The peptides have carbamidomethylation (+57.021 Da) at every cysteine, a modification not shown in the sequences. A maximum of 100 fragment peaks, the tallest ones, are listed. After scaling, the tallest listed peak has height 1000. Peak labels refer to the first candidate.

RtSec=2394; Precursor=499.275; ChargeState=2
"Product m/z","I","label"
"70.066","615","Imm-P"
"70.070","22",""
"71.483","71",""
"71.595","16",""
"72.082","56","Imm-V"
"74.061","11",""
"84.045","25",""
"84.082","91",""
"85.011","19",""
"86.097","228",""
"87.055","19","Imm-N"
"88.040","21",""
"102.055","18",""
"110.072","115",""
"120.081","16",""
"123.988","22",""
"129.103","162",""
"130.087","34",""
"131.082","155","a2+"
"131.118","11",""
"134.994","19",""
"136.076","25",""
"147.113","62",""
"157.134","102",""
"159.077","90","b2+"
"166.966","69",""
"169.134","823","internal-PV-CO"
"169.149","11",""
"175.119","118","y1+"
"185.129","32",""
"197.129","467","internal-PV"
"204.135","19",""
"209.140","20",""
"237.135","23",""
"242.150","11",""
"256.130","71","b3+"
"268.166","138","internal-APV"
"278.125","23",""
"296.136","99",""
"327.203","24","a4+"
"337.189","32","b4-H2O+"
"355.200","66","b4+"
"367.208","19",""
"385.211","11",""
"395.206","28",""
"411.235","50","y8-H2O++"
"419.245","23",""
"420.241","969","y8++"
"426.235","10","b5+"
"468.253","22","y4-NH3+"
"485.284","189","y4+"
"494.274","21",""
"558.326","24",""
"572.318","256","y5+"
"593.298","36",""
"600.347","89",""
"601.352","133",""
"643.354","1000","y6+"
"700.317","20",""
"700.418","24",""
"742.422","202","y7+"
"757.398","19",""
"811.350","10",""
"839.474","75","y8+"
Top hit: SAPVASPNVR
Certainty: 99%
Modifications: none | Measured neutral mass: 996.535 Da | Peptide ends: one end was not made by the enzyme | Residues the ladder does not order: S1-A2, P7-V9

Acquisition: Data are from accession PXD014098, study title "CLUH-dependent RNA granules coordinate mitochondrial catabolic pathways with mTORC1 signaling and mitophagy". Taxonomy: Mus musculus. Proteolysis: trypsin. The spectra come from Q Exactive, and fragmentation was by HCD.